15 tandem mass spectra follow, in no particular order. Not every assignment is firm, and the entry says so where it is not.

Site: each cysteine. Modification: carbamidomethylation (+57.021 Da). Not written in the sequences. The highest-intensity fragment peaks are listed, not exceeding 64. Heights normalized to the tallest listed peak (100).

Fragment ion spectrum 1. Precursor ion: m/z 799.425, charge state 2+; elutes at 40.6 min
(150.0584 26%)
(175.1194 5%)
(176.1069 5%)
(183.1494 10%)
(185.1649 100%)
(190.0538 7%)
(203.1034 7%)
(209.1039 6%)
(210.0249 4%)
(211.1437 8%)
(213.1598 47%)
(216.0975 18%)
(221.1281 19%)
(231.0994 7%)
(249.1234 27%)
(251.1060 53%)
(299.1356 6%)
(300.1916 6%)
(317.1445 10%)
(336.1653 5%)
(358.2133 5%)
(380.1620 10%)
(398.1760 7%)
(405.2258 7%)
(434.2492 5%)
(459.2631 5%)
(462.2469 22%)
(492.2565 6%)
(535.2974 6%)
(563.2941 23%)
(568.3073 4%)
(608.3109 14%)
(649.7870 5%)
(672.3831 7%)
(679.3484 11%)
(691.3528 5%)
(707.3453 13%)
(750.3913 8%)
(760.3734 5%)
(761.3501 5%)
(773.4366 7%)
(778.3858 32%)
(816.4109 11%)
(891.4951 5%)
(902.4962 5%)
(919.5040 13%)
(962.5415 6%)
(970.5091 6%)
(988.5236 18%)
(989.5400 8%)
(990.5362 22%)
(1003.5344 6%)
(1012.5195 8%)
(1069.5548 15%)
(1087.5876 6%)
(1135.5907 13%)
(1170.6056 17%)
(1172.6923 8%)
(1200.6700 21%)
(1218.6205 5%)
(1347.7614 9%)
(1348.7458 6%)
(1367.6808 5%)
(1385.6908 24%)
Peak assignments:
185.1649: a2+
251.1060: y2+
213.1598: b2+
249.1234: internal-FT
150.0584: y1+
1385.6908: y13+
990.5362: b10+
1200.6700: b12+
221.1281: internal-FT-CO
216.0975: internal-SQ
1170.6056: y11+
1069.5548: y10+
608.3109: y5+
919.5040: b9+
679.3484: y6+
816.4109: y7+
380.1620: y3-H2O+
183.1494: internal-PI-CO
317.1445: internal-SQT
1012.5195: y9+
211.1437: internal-PI
398.1760: y3+
405.2258: internal-PVHA
962.5415: a10+
299.1356: internal-SQT-H2O
300.1916: b3+
209.1039: internal-HA
1087.5876: b11+
535.2974: b11-H2O++
1367.6808: y13-H2O+
459.2631: internal-PIFT
358.2133: internal-PIF
568.3073: b6-H2O+
Matches: {"LVSQTGPVHAPIFTM": 0.99}
Chemical formula: C73H116N18O20S | Bonds covered: 12 of 14 | Species: Homo sapiens | Specificity: one end was not made by the enzyme

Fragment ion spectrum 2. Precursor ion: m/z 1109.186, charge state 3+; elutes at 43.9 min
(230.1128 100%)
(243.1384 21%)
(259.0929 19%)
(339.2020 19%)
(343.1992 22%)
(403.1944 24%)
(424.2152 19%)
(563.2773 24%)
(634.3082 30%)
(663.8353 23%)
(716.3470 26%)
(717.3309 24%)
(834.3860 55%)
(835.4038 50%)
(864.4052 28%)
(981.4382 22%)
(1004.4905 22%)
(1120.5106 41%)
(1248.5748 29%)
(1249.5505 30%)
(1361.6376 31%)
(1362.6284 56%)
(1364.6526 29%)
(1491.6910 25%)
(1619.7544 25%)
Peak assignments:
1361.6376: y12+
634.3082: y6+
1248.5748: y11+
1619.7544: y14+
563.2773: y5+
343.1992: internal-TQL
1004.4905: y9+
Matches: {"RALETQMEEM[Oxidation]KTQLEELEDELQATEDAK picked at isotope +1": 0.30, "RALETQM[Oxidation]EEMKTQLEELEDELQATEDAK picked at isotope +1": 0.25, "something unlisted": 0.45}

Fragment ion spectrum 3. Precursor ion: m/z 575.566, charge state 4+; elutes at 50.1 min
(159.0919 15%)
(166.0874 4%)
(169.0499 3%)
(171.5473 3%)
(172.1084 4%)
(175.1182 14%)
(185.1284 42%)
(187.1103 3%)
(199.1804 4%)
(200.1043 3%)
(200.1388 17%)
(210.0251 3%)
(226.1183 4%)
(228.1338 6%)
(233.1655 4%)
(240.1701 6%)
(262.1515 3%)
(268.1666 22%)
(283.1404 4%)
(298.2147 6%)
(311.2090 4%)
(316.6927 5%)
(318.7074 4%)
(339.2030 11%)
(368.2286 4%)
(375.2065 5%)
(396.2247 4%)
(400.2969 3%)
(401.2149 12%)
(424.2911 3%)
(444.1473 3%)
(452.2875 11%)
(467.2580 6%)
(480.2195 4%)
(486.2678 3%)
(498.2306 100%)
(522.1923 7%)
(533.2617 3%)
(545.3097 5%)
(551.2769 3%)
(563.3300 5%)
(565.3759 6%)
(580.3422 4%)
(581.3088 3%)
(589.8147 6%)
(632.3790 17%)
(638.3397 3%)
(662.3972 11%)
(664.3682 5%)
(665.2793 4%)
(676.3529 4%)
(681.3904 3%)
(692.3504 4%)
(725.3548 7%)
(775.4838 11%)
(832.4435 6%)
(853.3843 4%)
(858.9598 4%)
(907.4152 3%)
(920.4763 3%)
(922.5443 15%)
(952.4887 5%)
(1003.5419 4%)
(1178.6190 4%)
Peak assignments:
185.1284: b2+
268.1666: internal-IPG
175.1182: y1+
339.2030: internal-AIPG
452.2875: b5+
522.1923: y4-NH3+
589.8147: y10++
298.2147: b3+
565.3759: b6+
396.2247: internal-PGLAG
853.3843: y7+
1178.6190: y10+
200.1043: internal-AGA
581.3088: y10-NH3++
533.2617: y9++
Matches: {"IAIPGLAGAGNSVLLVSNLNPER with an aluminium ion in place of three protons (+23.958 Da) (unlocalised)": 0.40, "something unlisted": 0.60}

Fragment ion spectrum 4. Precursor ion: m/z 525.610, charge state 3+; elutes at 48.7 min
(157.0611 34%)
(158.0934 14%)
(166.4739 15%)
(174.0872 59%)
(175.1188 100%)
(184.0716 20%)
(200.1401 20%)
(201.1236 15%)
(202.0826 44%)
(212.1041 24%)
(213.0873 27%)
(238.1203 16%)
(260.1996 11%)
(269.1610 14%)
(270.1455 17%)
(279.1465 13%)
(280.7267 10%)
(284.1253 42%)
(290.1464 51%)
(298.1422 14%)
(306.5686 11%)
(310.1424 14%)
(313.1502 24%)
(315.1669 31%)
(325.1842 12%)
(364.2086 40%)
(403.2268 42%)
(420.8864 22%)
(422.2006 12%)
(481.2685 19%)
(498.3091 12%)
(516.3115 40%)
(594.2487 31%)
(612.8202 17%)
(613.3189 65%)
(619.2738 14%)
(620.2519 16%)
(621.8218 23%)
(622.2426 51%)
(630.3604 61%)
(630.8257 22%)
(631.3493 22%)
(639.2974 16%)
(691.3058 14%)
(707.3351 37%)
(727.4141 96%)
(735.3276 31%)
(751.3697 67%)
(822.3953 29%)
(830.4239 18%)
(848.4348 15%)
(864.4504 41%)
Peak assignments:
175.1188: y1+
727.4141: y6+
630.3604: y5+
174.0872: a2+
290.1464: y2+
622.2426: b6+
202.0826: b2+
403.2268: y3+
516.3115: y4+
364.2086: y6++
707.3351: a7+
735.3276: b7+
594.2487: a6+
315.1669: b3+
212.1041: internal-PN
621.8218: y11-H2O++
630.8257: y11++
420.8864: y11+++
184.0716: b2-H2O+
201.1236: internal-SL
298.1422: b3-NH3+
158.0934: y1-NH3+
498.3091: y4-H2O+
Matches: {"NSLPDALLPNLLDR with an aluminium ion in place of three protons (+23.958 Da) (unlocalised)": 0.90}
Species: Homo sapiens

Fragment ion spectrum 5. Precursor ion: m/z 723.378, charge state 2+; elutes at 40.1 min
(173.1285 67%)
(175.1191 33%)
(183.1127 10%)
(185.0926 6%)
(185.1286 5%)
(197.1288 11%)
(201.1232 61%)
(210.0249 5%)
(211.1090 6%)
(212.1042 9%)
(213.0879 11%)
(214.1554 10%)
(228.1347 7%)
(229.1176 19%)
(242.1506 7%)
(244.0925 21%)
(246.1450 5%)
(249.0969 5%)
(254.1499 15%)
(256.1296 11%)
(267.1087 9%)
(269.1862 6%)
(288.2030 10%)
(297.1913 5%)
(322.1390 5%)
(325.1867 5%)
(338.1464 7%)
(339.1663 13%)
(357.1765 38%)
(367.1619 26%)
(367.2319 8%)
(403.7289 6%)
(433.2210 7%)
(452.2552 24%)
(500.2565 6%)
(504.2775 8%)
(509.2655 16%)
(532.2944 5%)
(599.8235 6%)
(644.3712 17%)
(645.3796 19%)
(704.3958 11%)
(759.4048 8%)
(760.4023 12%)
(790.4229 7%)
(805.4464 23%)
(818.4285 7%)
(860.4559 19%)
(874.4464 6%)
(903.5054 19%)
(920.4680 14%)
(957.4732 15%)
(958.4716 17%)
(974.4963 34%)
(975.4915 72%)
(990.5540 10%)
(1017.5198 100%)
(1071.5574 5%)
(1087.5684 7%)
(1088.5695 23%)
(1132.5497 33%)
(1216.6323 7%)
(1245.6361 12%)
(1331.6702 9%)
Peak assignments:
1017.5198: y9+
173.1285: a2+
201.1232: b2+
175.1191: y1+
1132.5497: y10+
805.4464: y7+
509.2655: y9++
920.4680: y8+
1245.6361: y11+
704.3958: y6+
288.2030: y2+
183.1127: b2-H2O+
504.2775: y4+
500.2565: y9-H2O++
Matches: {"SLIDPDTSLSELR": 0.99}
Chemical formula: C61H104N16O24 | Bonds covered: 9 of 12 | Species: Homo sapiens | Specificity: one end was not made by the enzyme

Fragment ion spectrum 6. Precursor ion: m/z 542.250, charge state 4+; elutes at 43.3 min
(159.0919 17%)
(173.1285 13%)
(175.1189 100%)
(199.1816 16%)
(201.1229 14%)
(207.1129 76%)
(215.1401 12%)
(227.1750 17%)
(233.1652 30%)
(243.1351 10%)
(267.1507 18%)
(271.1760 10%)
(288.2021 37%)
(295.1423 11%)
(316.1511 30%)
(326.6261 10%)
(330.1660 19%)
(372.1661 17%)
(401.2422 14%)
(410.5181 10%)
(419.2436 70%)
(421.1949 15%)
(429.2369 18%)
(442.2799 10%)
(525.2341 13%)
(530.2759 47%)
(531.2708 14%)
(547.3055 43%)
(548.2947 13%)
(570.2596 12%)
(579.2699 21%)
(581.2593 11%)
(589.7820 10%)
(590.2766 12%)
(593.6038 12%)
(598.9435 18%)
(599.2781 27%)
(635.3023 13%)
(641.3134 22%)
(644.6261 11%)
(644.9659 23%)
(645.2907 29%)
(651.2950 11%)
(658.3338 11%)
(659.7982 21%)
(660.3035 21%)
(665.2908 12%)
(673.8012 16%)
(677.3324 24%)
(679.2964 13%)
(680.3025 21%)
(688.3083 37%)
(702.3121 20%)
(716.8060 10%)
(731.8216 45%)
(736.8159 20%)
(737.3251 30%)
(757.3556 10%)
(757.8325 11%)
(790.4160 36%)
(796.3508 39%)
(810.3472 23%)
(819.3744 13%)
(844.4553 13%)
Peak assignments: none
Matches: unknown

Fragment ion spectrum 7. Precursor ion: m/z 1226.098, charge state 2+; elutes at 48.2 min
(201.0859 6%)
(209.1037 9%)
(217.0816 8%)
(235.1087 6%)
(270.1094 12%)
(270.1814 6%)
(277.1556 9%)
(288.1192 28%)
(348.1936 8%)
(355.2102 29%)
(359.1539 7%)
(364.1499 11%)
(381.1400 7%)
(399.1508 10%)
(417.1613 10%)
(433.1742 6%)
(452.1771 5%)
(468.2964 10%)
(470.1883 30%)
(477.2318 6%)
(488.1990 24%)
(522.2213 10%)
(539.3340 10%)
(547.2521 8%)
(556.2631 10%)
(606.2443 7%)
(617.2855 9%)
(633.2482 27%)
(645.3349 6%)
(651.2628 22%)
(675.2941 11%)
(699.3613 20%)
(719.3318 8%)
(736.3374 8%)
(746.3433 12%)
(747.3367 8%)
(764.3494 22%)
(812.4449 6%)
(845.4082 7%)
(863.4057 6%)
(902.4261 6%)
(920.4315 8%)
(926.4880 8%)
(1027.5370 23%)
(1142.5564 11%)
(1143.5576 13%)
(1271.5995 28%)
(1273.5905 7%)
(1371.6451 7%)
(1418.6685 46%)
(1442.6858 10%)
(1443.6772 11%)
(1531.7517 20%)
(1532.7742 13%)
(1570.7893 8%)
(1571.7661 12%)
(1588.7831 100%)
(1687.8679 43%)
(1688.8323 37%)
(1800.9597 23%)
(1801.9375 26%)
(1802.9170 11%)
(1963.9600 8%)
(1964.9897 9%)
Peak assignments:
1588.7831: y14+
1418.6685: y12+
1687.8679: y15+
470.1883: b5-H2O+
355.2102: y3+
288.1192: b3+
1271.5995: y11+
633.2482: b6-H2O+
488.1990: b5+
1800.9597: y16+
1027.5370: y9+
651.2628: b6+
764.3494: b7+
1531.7517: y13+
699.3613: y6+
1143.5576: y10+ isotope
1571.7661: y14-NH3+
270.1094: b3-H2O+
746.3433: b7-H2O+
1142.5564: y10+
364.1499: internal-EAY
539.3340: y5+
399.1508: b4-H2O+
468.2964: y4+
417.1613: b4+
209.1037: internal-HA
277.1556: internal-YL
217.0816: internal-SE
348.1936: internal-AYL
926.4880: y8+
920.4315: b9+
1570.7893: y14-H2O+
1963.9600: y17+
359.1539: internal-ASEA
845.4082: b8-H2O+
477.2318: internal-EAYL
235.1087: internal-AY
812.4449: y7+
902.4261: b9-H2O+
201.0859: b2+
863.4057: b8+
270.1814: internal-LVG
Matches: {"EASEAYLVGLFEDTNLCAIHAK": 0.99}
Chemical formula: C108H167N27O36S | Bonds covered: 18 of 21 | Specificity: one end was not made by the enzyme

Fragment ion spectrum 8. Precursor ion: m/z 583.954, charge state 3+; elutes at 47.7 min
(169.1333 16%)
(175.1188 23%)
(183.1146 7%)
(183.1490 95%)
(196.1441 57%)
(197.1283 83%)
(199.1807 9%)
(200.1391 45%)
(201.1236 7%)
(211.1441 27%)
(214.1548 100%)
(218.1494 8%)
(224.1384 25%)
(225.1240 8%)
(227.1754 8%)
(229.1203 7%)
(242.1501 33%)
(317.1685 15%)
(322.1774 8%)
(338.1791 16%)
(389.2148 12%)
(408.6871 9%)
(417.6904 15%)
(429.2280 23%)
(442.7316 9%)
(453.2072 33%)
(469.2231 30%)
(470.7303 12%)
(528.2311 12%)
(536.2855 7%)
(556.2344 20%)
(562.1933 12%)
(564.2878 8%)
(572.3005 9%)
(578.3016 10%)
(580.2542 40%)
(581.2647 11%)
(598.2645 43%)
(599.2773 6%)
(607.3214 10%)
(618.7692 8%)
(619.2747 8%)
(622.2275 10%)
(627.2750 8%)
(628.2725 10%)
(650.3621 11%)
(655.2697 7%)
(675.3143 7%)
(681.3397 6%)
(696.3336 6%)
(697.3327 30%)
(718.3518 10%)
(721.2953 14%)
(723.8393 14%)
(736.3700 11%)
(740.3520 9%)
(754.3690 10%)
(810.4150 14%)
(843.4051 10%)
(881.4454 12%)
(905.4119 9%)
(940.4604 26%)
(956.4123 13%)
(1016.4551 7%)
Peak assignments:
214.1548: a2+
453.2072: y7++
242.1501: b2+
469.2231: y3+
697.3327: y11-H2O++
224.1384: b2-H2O+
175.1188: y1+
338.1791: y2+
417.6904: y6++
721.2953: y5+
622.2275: y4+
408.6871: y6-H2O++
905.4119: y7+
225.1240: b2-NH3+
322.1774: b3-NH3+
1016.4551: y8-H2O+
Matches: {"QLPIYTEAIVEMYR + an aluminium ion in place of three protons (+23.958 Da) (site open)": 0.90}
Species: Homo sapiens

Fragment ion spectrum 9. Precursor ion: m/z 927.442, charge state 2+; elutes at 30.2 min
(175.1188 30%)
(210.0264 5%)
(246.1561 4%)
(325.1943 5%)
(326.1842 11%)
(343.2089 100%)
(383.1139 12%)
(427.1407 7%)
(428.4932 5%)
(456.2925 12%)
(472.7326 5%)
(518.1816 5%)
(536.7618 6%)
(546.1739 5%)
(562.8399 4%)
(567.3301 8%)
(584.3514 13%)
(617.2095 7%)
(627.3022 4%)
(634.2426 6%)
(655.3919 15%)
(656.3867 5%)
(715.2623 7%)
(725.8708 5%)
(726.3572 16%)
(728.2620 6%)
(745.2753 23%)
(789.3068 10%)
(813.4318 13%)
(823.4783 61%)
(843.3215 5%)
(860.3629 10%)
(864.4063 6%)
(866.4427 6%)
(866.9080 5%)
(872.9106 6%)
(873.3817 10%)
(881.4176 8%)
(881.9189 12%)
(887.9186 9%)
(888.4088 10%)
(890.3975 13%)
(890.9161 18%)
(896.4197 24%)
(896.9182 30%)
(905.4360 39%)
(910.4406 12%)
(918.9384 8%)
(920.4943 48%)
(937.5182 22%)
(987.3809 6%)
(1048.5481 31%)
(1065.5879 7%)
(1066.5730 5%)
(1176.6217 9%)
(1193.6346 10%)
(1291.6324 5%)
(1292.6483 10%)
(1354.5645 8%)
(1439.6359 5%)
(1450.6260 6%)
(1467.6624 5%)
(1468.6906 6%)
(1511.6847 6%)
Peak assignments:
343.2089: y3+
823.4783: y8+
920.4943: y9-NH3+
1048.5481: y10-NH3+
175.1188: y1+
937.5182: y9+
655.3919: y6+
584.3514: y5+
456.2925: y4+
326.1842: y3-NH3+
789.3068: b7+
1193.6346: y11+
1176.6217: y11-NH3+
567.3301: y5-NH3+
1065.5879: y10+
427.1407: b4+
246.1561: y2+
Matches: {"SVTDYAQQNPAAQIPAR with an aluminium ion in place of three protons (+23.958 Da); the site is not settled": 0.90}
Species: Homo sapiens

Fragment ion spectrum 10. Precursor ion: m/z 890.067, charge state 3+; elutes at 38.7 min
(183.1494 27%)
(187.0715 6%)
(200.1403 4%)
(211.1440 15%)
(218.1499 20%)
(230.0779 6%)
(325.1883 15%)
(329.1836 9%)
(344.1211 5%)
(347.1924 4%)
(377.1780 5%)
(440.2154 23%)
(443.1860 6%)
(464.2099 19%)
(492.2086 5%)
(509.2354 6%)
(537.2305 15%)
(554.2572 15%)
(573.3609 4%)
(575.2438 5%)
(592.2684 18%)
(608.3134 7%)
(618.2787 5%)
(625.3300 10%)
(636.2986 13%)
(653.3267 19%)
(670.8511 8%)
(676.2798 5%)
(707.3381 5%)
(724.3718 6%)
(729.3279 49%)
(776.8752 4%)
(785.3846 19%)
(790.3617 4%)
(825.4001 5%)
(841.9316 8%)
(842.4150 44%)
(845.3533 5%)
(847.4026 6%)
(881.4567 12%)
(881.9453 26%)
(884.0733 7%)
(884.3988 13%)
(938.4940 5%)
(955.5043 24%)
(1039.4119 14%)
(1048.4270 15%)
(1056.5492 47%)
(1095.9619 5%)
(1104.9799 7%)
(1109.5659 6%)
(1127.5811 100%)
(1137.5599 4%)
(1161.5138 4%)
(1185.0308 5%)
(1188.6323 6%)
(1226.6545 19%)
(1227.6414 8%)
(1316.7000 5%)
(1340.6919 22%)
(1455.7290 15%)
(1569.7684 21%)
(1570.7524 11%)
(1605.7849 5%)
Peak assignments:
218.1499: y2+
1048.4270: b18++
1039.4119: b18-H2O++
884.3988: precursor-NH3+++
329.1836: y3-H2O+
1104.9799: b19++
884.0733: precursor-H2O+++
187.0715: b2+
1185.0308: y20++
845.3533: b15-H2O++
1095.9619: b19-H2O++
618.2787: b11++
790.3617: y20+++
347.1924: y3+
1161.5138: b20++
200.1403: y2-H2O+
573.3609: y5+
Matches: {"EGLGVNEVHYVDNQDCIDLIEAK + a calcium ion in place of two protons (+37.947 Da) (site open)": 0.40, "something unlisted": 0.60}

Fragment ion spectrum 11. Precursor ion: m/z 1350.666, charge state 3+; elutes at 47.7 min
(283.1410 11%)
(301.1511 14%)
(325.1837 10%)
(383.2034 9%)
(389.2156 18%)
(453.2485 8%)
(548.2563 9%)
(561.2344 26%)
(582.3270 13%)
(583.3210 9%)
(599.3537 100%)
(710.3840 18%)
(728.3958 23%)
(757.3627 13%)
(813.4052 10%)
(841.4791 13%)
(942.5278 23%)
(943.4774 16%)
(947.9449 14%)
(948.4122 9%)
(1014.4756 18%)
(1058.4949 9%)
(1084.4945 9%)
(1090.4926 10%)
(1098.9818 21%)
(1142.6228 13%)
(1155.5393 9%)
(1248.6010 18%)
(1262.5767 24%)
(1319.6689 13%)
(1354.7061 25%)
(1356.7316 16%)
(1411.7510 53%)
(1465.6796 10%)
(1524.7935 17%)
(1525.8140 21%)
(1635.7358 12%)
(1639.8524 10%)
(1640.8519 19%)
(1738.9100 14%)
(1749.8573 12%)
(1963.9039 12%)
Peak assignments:
599.3537: y5+
1411.7510: y13+
561.2344: b5+
1354.7061: y12+
1262.5767: b23++
728.3958: y6+
942.5278: y8+
1098.9818: b20++
1640.8519: y15+ isotope
1248.6010: b11+
1014.4756: b9+
389.2156: y3+
710.3840: y6-H2O+
301.1511: internal-DGK
1738.9100: y16+
757.3627: b7+
841.4791: y7+
582.3270: y5-NH3+
1639.8524: y15+
1155.5393: b21++
453.2485: internal-PLNQ
Matches: {"MEDGKPVWAPHPTDGFQMGN[Deamidated]IVDIGPDSLTIEPLNQK picked at isotope +2": 0.60, "MEDGKPVWAPHPTDGFQ[Deamidated]MGNIVDIGPDSLTIEPLNQK picked at isotope +2": 0.15, "MEDGKPVWAPHPTDGFQMGNIVDIGPDSLTIEPLNQK picked at isotope +3": 0.15}
Species: Homo sapiens

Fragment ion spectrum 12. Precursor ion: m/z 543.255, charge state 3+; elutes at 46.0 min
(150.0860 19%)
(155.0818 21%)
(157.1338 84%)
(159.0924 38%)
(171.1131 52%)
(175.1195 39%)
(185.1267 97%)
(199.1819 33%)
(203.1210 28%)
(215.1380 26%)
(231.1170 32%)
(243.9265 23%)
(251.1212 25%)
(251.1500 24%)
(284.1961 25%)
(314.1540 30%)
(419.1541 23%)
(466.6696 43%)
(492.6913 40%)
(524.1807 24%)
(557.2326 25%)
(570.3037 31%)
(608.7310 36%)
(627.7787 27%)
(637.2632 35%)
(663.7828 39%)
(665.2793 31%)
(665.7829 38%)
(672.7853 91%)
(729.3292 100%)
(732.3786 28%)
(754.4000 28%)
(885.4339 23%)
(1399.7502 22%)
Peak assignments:
729.3292: y13++
672.7853: y12++
171.1131: b2+
466.6696: y8++
663.7828: y12-H2O++
637.2632: y11++
284.1961: b3+
524.1807: y9++
Matches: {"GIIAILDDACMNVGK plus a calcium ion in place of two protons (+37.947 Da), site not determined": 0.40, "something unlisted": 0.60}

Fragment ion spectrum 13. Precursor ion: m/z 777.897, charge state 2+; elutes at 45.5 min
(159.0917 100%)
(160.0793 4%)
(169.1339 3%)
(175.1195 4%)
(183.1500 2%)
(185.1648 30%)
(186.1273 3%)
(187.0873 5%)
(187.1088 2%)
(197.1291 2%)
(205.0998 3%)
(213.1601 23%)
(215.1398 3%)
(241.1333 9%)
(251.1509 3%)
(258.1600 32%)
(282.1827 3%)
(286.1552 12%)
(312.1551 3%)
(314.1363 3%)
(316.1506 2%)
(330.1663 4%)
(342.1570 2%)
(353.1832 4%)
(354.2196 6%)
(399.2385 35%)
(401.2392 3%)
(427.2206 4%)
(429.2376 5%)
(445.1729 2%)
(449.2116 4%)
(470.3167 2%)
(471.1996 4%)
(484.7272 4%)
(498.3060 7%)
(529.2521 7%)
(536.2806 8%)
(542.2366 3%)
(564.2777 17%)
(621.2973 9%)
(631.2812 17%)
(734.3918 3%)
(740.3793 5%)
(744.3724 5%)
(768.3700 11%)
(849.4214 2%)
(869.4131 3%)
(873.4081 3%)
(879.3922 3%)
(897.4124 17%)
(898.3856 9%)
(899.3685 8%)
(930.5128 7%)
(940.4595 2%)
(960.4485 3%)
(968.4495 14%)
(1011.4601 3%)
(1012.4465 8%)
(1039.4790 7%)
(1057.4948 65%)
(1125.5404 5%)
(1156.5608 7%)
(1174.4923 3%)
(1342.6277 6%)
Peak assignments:
159.0917: imm(W)
1057.4948: y10+
399.2385: b3+
258.1600: internal-VW-CO
185.1648: a2+
213.1601: b2+
631.2812: y6+
564.2777: internal-PSELH
286.1552: internal-VW
621.2973: internal-PSELHG
1039.4790: y10-H2O+
498.3060: b4+
529.2521: y10++
1156.5608: y11+
1342.6277: y12+
744.3724: y7+
330.1663: internal-SEL
427.2206: internal-PSEL
471.1996: internal-HGFE
960.4485: y9+
312.1551: internal-SEL-H2O
314.1363: internal-PSE
251.1509: internal-LH
873.4081: y8+
169.1339: internal-VP-CO
197.1291: internal-VP
342.1570: internal-HGF
Matches: {"LVWVPSELHGFEAA": 0.99}
Chemical formula: C74H107N17O20 | Bonds covered: 7 of 13 | Species: Homo sapiens | Specificity: one end was not made by the enzyme

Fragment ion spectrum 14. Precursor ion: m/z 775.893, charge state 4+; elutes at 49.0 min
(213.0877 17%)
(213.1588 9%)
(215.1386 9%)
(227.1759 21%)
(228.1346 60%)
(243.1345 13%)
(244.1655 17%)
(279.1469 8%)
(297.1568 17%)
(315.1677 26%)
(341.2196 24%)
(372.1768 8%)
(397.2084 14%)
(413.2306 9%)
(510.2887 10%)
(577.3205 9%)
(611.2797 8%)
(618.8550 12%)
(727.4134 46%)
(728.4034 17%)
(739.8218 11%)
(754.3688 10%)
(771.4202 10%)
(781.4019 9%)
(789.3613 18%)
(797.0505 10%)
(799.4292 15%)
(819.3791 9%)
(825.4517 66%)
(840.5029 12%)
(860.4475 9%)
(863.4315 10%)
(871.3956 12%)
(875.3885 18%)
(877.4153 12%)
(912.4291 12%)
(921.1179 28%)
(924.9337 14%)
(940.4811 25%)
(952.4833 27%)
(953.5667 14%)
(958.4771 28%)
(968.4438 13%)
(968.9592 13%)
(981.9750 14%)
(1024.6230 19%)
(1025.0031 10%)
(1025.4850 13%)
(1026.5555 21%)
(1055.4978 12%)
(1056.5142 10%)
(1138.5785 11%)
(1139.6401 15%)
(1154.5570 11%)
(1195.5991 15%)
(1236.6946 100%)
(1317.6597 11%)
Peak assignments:
825.4517: y7+
228.1346: b2+
958.4771: y26+++
315.1677: internal-EGK
940.4811: y8+
341.2196: b3+
1026.5555: b9+
875.3885: y16++
728.4034: y6+
297.1568: internal-EGK-H2O
1139.6401: b10+
924.9337: y17++
1055.4978: y9+
1138.5785: b21++
1154.5570: y10+
797.0505: y22+++
781.4019: b14++
413.2306: y7++
372.1768: internal-LEE
Matches: {"NIILEEGKEILVGDVGQTVDDPYATFVK + a potassium ion in place of a proton (+37.956 Da) (site open)": 0.40, "something unlisted": 0.60}

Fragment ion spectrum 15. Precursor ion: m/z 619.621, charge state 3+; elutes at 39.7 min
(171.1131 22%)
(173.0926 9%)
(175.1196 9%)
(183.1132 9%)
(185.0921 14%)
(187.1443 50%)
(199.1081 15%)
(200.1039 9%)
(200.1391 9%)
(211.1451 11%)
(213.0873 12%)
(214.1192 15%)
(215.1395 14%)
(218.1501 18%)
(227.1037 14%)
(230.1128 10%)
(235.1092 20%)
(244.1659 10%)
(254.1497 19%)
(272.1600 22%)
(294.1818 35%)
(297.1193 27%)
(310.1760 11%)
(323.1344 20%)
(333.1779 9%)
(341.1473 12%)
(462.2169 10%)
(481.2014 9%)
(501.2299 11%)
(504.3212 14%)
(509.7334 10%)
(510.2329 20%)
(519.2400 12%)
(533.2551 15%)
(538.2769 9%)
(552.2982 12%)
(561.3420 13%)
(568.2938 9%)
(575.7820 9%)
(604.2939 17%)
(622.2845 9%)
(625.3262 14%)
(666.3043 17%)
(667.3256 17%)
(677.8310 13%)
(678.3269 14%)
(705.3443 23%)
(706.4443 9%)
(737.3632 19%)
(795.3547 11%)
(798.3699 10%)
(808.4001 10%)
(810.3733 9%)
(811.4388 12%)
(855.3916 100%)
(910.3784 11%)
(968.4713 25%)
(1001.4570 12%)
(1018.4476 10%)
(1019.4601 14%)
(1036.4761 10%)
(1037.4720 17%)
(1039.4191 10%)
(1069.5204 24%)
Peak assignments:
705.3443: y7+
218.1501: y2+
604.2939: y6+
666.3043: b6+
533.2551: y5+
795.3547: b7+
910.3784: b8+
462.2169: y4+
1039.4191: b9+
200.1039: b2+
333.1779: y3+
200.1391: y2-H2O+
Matches: {"AQVTELEDELTAAEDAK, carrying an aluminium ion in place of three protons (+23.958 Da) at an undetermined site": 0.40, "something unlisted": 0.60}

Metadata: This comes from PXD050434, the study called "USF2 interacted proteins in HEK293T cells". The analysed material came from Homo sapiens. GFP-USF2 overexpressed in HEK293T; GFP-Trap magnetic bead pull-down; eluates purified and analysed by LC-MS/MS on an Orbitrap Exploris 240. Sample conditions: strain: HEK293T; material: cells; genotype: overexpression of GFP-USF2; treatment: GFP-Trap pull-down (bait GFP-USF2); extract: GFP-Trap eluate. Digestion enzyme: trypsin. Spectra were acquired by HCD fragmentation; the instrument was Orbitrap Exploris 240.